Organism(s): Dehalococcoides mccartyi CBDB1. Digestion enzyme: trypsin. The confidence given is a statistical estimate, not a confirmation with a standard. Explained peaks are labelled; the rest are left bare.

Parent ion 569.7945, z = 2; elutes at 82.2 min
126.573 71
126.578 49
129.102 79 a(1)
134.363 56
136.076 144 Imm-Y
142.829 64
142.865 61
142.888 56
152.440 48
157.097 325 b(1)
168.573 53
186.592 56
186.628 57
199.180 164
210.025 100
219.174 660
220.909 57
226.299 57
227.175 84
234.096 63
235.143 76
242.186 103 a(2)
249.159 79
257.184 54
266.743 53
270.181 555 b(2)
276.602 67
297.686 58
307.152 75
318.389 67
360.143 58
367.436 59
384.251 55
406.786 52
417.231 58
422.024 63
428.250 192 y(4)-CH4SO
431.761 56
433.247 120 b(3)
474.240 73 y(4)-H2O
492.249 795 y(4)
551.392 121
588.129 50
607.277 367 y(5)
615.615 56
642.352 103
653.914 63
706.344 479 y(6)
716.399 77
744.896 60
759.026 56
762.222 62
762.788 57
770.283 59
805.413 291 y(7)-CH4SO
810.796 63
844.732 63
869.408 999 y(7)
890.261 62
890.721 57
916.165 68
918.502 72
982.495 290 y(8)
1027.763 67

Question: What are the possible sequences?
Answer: [+43.0058]-LLYVDPM[+15.9949]TK
Probability correct: 85%